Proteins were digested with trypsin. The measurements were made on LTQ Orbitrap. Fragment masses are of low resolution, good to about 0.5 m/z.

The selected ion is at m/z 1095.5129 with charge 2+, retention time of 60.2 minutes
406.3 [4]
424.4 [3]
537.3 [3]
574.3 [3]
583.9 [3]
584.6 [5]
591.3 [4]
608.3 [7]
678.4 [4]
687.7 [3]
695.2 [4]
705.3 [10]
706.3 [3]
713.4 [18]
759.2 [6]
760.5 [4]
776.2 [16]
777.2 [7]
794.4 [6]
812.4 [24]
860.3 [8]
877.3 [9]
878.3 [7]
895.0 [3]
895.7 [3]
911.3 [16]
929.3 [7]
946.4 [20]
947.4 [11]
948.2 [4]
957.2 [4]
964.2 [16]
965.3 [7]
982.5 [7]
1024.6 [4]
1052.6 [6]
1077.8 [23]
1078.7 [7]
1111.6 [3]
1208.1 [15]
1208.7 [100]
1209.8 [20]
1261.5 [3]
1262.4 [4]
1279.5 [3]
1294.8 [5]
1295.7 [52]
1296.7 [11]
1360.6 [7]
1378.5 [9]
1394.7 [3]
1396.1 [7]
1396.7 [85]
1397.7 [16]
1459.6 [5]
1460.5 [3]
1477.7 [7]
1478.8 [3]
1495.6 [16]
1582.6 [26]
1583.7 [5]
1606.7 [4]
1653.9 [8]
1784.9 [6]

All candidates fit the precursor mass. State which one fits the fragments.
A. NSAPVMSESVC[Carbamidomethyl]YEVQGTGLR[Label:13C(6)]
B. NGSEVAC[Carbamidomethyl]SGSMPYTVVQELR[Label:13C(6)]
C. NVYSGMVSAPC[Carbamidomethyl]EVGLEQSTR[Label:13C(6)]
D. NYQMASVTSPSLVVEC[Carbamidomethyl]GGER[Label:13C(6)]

D, namely NYQMASVTSPSLVVEC[Carbamidomethyl]GGER[Label:13C(6)]. Totals of matched b and y ions: 2 for A, 0 for B, 4 for C and 26 for D.

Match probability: 0.99
Interpreted peaks: 424.4 = y4, 537.3 = b4, 591.3 = b5-NH3, 608.3 = b5, 678.4 = b6-NH3, 713.4 = y6, 776.2 = b7-H2O, 812.4 = y7, 877.3 = b8-H2O, 911.3 = y8, 957.2 = y18 2+, 964.2 = b9-H2O, 982.5 = b9, 1024.6 = y9, 1111.6 = y10, 1208.7 = y11, 1209.8 = y11 isotope, 1261.5 = b12-H2O, 1262.4 = b12-NH3, 1279.5 = b12, 1295.7 = y12, 1296.7 = y12 isotope, 1360.6 = b13-H2O, 1378.5 = b13, 1396.7 = y13, 1397.7 = y13 isotope, 1459.6 = b14-H2O, 1460.5 = b14-H2O isotope, 1495.6 = y14, 1582.6 = y15, 1583.7 = y15 isotope, 1606.7 = b15, 1653.9 = y16, 1784.9 = y17